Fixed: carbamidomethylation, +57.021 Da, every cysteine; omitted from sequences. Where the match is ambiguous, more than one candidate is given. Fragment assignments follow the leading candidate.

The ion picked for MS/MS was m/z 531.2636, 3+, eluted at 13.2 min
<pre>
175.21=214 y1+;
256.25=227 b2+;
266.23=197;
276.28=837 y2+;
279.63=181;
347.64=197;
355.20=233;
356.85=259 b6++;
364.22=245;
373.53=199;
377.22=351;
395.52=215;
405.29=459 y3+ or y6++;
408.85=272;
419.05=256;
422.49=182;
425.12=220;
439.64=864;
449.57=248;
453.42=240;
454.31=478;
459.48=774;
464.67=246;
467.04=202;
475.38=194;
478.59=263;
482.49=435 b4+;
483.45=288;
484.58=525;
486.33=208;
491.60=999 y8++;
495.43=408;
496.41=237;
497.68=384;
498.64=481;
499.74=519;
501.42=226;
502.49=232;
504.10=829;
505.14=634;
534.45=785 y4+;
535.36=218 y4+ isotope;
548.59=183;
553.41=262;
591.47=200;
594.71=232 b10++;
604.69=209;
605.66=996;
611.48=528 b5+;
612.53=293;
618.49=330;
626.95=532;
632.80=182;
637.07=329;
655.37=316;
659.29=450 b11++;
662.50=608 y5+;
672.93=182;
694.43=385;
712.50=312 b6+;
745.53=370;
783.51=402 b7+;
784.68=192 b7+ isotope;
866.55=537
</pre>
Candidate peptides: {"RVPEETAM[+15.9949]KEETR": "99%"}
Calculated mass: 1590.7672 Da | Precursor mass error: +1.1 ppm | Matched intensity: 30% | Bonds covered: 10 of 12 | Source protein: Uncharacterized protein (TCDM_04668, V5BG30) | Location: 233-245 | Organism: Trypanosoma cruzi | Precursor neutral mass: 1590.769 Da

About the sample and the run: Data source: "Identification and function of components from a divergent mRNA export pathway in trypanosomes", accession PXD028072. Organism: Trypanosoma cruzi Dm28c. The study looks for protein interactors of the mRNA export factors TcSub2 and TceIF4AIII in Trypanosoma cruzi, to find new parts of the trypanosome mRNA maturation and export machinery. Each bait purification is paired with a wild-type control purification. Conditions of this sample: strain: Dm28c; treatment: pull-down bait TceIF4AIII. Digestion was done with trypsin. Measured on LTQ Orbitrap XL ETD. Fragment m/z values are accurate only to about 0.5.